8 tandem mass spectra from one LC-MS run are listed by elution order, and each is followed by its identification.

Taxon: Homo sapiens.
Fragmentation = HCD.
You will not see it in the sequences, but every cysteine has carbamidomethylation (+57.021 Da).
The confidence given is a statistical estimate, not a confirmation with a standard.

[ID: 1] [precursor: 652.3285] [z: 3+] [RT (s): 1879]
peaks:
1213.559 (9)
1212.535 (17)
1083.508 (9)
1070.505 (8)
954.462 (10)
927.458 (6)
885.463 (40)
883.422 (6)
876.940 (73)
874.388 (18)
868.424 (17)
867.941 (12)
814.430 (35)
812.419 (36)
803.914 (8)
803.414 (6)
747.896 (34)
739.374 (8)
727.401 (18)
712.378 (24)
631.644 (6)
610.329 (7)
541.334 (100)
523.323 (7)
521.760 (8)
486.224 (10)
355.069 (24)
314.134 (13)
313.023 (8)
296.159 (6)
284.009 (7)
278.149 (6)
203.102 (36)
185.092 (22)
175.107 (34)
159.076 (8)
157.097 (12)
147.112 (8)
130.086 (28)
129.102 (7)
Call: TTEEAGREPVASGEPPTVK [almost certain, 99%]
Modified residues: none | Molecular formula: C82H135N23O32 | Bonds covered: 12 of 18 | Order not shown by the fragments: G6-E8, G13-E14, P15-V18
Fragment matches: 129.102 is y1-H2O, 130.086 is y1-NH3, 147.112 is y1, 159.076 is internal AS, 175.107 is a2, 185.092 is b2-H2O, 203.102 is b2, 278.149 is internal PPT-H2O, 296.159 is internal PPT, 314.134 is b3-H2O, 486.224 is b9^2, 523.323 is y5-H2O, 541.334 is y5, 712.378 is y14^2, 727.401 is y7, 747.896 is y15^2, 803.414 is y16-H2O^2, 803.914 is y16-H2O^2 M+1, 812.419 is y16^2, 814.430 is y8, 867.941 is y17-H2O^2, 874.388 is b8, 876.940 is y17^2, 885.463 is y9, 927.458 is y18^2, 1070.505 is b10

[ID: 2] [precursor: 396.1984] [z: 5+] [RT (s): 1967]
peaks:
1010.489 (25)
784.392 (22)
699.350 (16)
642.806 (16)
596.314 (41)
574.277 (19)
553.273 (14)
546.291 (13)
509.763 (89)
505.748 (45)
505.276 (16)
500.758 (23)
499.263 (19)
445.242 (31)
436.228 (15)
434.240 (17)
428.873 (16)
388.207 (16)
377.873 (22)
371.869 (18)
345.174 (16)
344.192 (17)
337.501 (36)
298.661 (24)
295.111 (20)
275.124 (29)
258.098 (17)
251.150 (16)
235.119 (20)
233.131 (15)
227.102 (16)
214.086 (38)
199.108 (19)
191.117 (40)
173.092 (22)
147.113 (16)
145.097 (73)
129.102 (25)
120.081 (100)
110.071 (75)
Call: TAFM(ox)IIHHPESTPHQSK [almost certain, 99%]
Modified residues: oxidation on M4 | Molecular formula: C87H133N25O26S | Bonds covered: 10 of 16 | Order not shown by the fragments: T1-A2, M4-I5, P9-E10, S11-T12, H14-S16
Fragment matches: 110.071 is imm. H, 120.081 is imm. F, 129.102 is y1-H2O, 145.097 is a2, 147.113 is y1, 173.092 is b2, 199.108 is internal TP, 227.102 is internal PE, 235.119 is internal HP, 251.150 is internal IH, 275.124 is internal HH, 295.111 is internal FM(ox), 298.661 is y5^2, 337.501 is y9^3, 344.192 is y3-H2O, 345.174 is y3-NH3, 388.207 is internal IHH, 428.873 is y11^3, 499.263 is y4, 505.748 is y9^2, 553.273 is y14^3, 574.277 is y10^2, 596.314 is y5, 642.806 is y11^2, 699.350 is y12^2, 784.392 is y7, 1010.489 is y9

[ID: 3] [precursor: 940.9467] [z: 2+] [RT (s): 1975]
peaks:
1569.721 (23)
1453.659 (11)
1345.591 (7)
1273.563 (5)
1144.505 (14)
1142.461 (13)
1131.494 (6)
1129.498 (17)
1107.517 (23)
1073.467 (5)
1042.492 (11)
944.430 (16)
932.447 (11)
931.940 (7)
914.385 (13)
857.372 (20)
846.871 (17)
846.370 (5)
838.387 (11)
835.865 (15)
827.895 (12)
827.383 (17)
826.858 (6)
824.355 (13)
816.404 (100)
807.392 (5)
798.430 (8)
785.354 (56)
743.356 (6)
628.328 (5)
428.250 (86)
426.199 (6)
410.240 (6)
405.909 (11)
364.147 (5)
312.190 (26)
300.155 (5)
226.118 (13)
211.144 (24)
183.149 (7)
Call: PLTPQAEAEGGSDAEPPSK [almost certain, 99%]
Modified residues: none | Molecular formula: C79H125N21O32 | Bonds covered: 9 of 18 | Order not shown by the fragments: P1-L2, P4-A6, G10-S12, A14-E15, P16-K19
Fragment matches: 183.149 is a2, 211.144 is b2, 226.118 is internal PQ, 312.190 is b3, 410.240 is y4-H2O, 426.199 is internal PQAE, 428.250 is y4, 628.328 is y6, 743.356 is y7, 785.354 is y16^2, 826.858 is y17-H2O^2, 835.865 is y17^2, 931.940 is parent-H2O^2, 932.447 is parent-NH3^2, 944.430 is y10, 1073.467 is y11, 1144.505 is y12, 1273.563 is y13, 1453.659 is b15, 1569.721 is y16

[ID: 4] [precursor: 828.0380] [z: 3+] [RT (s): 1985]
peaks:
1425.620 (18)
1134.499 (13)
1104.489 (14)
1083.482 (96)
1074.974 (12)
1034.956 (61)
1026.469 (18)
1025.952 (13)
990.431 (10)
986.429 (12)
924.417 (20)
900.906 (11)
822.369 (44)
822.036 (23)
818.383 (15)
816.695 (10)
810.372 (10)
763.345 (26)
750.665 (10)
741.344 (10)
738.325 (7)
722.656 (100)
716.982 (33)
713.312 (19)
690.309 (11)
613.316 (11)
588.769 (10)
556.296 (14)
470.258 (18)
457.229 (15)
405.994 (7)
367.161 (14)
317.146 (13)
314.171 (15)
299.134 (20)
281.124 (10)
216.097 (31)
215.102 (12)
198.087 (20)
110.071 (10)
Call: QSTPPGDSSSLPSHNGLEKEDGQD [highly likely, 90%]
Modified residues: none | Molecular formula: C100H156N30O44 | Bonds covered: 7 of 23 | Order not shown by the fragments: Q1-S2, G6-L11, P12-H14, G16-D24
Fragment matches: 110.071 is imm. H, 198.087 is b2-H2O, 216.097 is b2, 299.134 is b3-H2O, 317.146 is b3, 367.161 is internal PPGD, 713.312 is y13^2, 722.656 is y21^3, 738.325 is b15-NH3^2, 822.036 is parent-H2O^3, 822.369 is parent-NH3^3, 986.429 is y19^2, 990.431 is y9, 1025.952 is y20-H2O^2, 1034.956 is y20^2, 1074.974 is y21-NH3^2, 1083.482 is y21^2, 1104.489 is y10, 1425.620 is y13

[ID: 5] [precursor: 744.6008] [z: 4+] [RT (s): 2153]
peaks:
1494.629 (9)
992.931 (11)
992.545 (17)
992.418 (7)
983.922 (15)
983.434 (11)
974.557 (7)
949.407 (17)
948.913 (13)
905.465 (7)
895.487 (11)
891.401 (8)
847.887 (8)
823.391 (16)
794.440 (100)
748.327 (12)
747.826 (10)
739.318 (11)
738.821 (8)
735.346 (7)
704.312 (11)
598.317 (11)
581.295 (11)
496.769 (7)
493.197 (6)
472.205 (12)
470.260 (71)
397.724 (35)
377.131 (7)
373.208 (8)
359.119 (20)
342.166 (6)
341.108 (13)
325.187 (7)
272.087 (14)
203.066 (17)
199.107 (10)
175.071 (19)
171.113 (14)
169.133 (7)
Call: DSSSLPSHNGLEKEDGQDSPTPVQPPEK [highly likely, 90%]
Modified residues: none | Molecular formula: C124H195N35O50 | Bonds covered: 10 of 27 | Order not shown by the fragments: D1-S2, L5-Q17, P22-V23, P26-K28
Fragment matches: 171.113 is internal GL, 175.071 is a2, 199.107 is internal PT, 203.066 is b2, 272.087 is b3-H2O, 325.187 is internal PVQ, 359.119 is b4-H2O, 373.208 is y3, 377.131 is b4, 397.724 is y7^2, 470.260 is y4, 472.205 is b5-H2O, 496.769 is y9^2, 581.295 is y5-NH3, 598.317 is y5, 794.440 is y7, 891.401 is b17^2, 895.487 is y8, 948.913 is b18^2, 949.407 is b18^2 M+1, 983.922 is b19-NH3^2, 992.545 is y9

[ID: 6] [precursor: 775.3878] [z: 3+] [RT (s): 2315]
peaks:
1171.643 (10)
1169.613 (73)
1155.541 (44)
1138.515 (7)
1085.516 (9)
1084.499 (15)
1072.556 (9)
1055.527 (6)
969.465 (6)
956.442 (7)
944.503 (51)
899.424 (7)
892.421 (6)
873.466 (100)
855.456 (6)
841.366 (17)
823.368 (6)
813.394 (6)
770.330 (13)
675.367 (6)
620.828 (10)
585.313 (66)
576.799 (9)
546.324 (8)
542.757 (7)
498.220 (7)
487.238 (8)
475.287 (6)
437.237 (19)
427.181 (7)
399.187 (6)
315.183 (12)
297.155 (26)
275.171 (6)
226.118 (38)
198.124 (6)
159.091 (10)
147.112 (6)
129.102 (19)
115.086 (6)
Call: WKPEAEASGQAPQAPTEASLQK [almost certain, 99%]
Modified residues: none | Molecular formula: C101H158N28O35 | Bonds covered: 13 of 21 | Order not shown by the fragments: W1-K2, P3-S8, P15-T16, S19-L20
Fragment matches: 129.102 is y1-H2O, 147.112 is y1, 159.091 is imm. W, 198.124 is internal PQ-CO, 226.118 is internal PQ, 275.171 is y2, 297.155 is internal QAP, 315.183 is b2, 399.187 is internal APTE, 427.181 is internal PEAE, 437.237 is y8^2, 475.287 is y4, 498.220 is internal PEAEA, 542.757 is b10^2, 546.324 is y5, 576.799 is y11-NH3^2, 585.313 is y11^2, 620.828 is y12^2, 675.367 is y6, 855.456 is y8-H2O, 873.466 is y8, 899.424 is b8, 944.503 is y9, 956.442 is b9, 1055.527 is y10-NH3, 1072.556 is y10, 1084.499 is b10, 1138.515 is b11-NH3, 1155.541 is b11, 1169.613 is y11

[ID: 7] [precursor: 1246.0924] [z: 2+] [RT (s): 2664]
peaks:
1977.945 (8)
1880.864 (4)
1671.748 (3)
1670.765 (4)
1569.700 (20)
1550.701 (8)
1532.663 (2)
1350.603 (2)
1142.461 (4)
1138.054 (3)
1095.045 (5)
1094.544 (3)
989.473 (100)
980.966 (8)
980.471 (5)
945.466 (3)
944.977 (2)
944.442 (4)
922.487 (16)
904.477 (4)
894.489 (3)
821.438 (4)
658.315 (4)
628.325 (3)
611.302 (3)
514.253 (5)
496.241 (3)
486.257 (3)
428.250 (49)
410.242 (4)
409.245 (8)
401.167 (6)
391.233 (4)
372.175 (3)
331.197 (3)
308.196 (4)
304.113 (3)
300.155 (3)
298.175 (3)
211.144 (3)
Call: SESPLPPLTPQAEAEGGSDAEPPSK [highly likely, 90%]
Modified residues: none | Molecular formula: C106H167N27O42 | Bonds covered: 11 of 24 | Order not shown by the fragments: S1-E2, P7-L8, P10-E15, G16-D19, A20-E21, P23-K25
Fragment matches: 211.144 is internal PL, 298.175 is internal SPL, 304.113 is b3, 308.196 is internal PLP, 331.197 is y3, 401.167 is b4, 409.245 is internal PPLT, 410.242 is y4-H2O, 428.250 is y4, 486.257 is a5, 496.241 is b5-H2O, 514.253 is b5, 611.302 is b6, 628.325 is y6, 821.438 is b8, 894.489 is a9, 904.477 is b9-H2O, 922.487 is b9, 944.442 is y10, 980.471 is y20-H2O^2, 980.966 is y20-NH3^2, 989.473 is y20^2, 1094.544 is y22^2, 1095.045 is y22^2 M+1, 1138.054 is y23^2, 1569.700 is y16, 1670.765 is y17, 1880.864 is y19, 1977.945 is y20

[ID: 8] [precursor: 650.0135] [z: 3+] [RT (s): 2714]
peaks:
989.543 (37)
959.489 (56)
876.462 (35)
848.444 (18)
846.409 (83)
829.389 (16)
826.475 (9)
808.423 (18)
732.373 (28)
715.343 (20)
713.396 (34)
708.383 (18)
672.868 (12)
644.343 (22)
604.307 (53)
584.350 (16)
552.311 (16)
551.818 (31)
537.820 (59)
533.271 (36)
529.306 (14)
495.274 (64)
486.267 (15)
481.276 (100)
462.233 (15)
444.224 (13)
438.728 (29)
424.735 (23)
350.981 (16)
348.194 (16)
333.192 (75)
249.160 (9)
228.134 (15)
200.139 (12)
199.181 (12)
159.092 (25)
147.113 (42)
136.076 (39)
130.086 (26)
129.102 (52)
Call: (ac)-KREKEYLLNQAAEWK [almost certain, 98%]
Modified residues: acetylation on the N-terminus | Molecular formula: C88H138N24O26 | Bonds covered: 11 of 14 | Order not shown by the fragments: K1-K4
Fragment matches: 129.102 is y1-H2O, 130.086 is y1-NH3, 136.076 is imm. Y, 147.113 is y1, 159.092 is imm. W, 200.139 is internal LN-CO, 228.134 is internal LN, 333.192 is y2, 348.194 is b5-H2O^2, 438.728 is b6^2, 444.224 is y3-H2O, 462.233 is y3, 486.267 is b7-H2O^2, 495.274 is b7^2, 533.271 is y4, 551.818 is b8^2, 584.350 is b4, 604.307 is y5, 644.343 is parent-NH3^3, 672.868 is b10^2, 708.383 is b11^2, 713.396 is b5, 715.343 is y6-NH3, 732.373 is y6, 808.423 is b13^2, 829.389 is y7-NH3, 846.409 is y7, 876.462 is b6, 959.489 is y8, 989.543 is b7